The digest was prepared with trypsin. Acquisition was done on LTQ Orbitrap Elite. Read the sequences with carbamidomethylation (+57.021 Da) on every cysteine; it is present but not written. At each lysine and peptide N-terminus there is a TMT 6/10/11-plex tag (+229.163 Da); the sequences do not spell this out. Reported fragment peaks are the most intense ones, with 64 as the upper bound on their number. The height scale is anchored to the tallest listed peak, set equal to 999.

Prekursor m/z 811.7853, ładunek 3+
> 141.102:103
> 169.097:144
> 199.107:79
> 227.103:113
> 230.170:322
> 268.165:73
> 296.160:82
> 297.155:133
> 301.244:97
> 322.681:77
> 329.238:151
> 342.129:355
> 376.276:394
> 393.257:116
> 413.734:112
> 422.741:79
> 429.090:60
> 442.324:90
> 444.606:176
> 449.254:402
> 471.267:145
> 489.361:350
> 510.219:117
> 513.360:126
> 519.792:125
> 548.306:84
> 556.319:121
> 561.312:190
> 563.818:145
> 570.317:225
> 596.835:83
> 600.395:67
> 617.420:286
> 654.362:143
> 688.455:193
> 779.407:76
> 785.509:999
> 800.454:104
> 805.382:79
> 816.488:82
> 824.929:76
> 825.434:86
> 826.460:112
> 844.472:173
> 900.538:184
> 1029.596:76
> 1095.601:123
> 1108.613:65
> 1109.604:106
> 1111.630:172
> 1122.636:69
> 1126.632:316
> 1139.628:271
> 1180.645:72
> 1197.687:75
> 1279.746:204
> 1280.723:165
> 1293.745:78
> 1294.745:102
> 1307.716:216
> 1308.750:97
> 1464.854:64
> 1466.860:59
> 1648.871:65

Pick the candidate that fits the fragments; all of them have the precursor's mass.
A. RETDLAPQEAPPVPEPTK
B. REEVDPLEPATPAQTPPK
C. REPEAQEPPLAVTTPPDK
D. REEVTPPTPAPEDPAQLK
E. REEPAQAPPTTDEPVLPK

D. b and y ions that find a matching peak: 4 for A, 2 for B, 1 for C, 19 for D and 3 for E.

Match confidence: 0.99
Labelled peaks:
* 141.102 = int. PA-28
* 169.097 = int. PA
* 199.107 = int. TP
* 227.103 = int. PE
* 230.170 = tag ion
* 296.160 = int. TPP
* 297.155 = int. PAQ
* 322.681 = b3^2
* 342.129 = int. PED
* 376.276 = y1
* 393.257 = y5^2
* 413.734 = b5-18^2
* 422.741 = b5^2
* 471.267 = b6^2
* 489.361 = y2
* 510.219 = int. PAPED
* 519.792 = b7^2
* 561.312 = b8-18^2
* 563.818 = y8^2
* 570.317 = b8^2
* 600.395 = y3-17
* 617.420 = y3
* 654.362 = b10^2
* 688.455 = y4
* 785.509 = y5
* 824.929 = b13^2
* 825.434 = b13^2 13C
* 826.460 = b5-18
* 844.472 = b5
* 900.538 = y6
* 1108.613 = y8-18
* 1109.604 = y8-17
* 1111.630 = a8
* 1126.632 = y8
* 1139.628 = b8
* 1180.645 = y9-17
* 1307.716 = b10